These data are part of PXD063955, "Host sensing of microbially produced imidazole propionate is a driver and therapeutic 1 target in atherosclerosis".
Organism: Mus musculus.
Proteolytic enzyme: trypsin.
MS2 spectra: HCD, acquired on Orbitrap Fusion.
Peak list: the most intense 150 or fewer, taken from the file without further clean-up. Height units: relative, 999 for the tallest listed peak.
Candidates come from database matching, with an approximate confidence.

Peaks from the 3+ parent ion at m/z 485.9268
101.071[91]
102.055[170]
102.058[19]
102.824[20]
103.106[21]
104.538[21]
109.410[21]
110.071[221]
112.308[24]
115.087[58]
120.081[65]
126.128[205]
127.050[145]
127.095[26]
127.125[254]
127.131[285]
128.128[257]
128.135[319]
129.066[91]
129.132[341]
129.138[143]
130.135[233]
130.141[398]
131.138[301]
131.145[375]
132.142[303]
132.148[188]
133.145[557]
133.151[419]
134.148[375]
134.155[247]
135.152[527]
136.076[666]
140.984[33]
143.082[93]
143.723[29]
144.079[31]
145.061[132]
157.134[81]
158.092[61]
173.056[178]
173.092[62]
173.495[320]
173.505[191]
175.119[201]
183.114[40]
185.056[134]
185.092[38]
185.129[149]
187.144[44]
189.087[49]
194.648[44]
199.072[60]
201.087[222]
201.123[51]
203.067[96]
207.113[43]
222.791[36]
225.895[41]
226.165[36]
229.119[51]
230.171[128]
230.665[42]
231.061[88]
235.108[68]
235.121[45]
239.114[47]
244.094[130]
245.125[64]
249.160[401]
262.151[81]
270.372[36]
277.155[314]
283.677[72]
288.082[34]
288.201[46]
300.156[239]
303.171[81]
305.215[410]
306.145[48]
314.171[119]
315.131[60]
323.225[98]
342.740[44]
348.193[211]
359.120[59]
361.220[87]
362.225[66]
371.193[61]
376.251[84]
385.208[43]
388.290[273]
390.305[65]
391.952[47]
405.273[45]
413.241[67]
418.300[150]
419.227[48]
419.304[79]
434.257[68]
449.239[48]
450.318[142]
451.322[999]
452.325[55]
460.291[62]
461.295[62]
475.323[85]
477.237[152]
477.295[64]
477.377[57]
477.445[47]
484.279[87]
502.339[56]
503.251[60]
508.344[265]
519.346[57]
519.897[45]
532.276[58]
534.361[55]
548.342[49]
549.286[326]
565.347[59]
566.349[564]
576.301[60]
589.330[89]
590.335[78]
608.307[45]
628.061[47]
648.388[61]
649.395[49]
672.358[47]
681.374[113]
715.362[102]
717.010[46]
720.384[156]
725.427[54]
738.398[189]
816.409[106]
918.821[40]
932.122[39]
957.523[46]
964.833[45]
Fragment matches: {"451.32": "y1", "136.08": "Imm-Y", "566.35": "y2", "133.15": "tag reporter", "135.15": "tag reporter", "133.15": "tag reporter", "305.22": "cleaved tag", "249.16": "a2", "130.14": "tag reporter", "134.15": "tag reporter", "131.15": "tag reporter", "129.13": "tag reporter", "128.14": "tag reporter", "277.16": "b2", "132.14": "tag reporter", "131.14": "tag reporter", "127.13": "tag reporter", "128.13": "tag reporter", "127.13": "tag reporter", "134.16": "tag reporter", "300.16": "int. AEV", "130.14": "tag reporter", "348.19": "b3", "126.13": "tag reporter", "738.40": "y4", "132.15": "tag reporter", "102.06": "Imm-E", "720.38": "y4-18", "477.24": "b4", "129.14": "tag reporter", "244.09": "int. AGD", "314.17": "int. LAE", "681.37": "y3", "283.68": "y2^2+", "413.24": "int. LAEV", "371.19": "int. AEVA", "315.13": "int. AAGD", "576.30": "b5", "359.12": "int. AGDD", "452.33": "y1 13C", "548.34": "y2-18", "449.24": "a4", "226.17": "y1^2+", "288.08": "int. GDD"}
Match: YLAEVAAGDDK(tmtpro), 99%
Calculated mass: 1454.7578 Da
Intensity explained: 59%
Backbone bonds with an ion: 8 of 10
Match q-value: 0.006
Protein match: 14-3-3 protein zeta/delta (Ywhaz, P63101)
Protein's organism: Mus musculus
Order not shown by the fragments: Y1-L2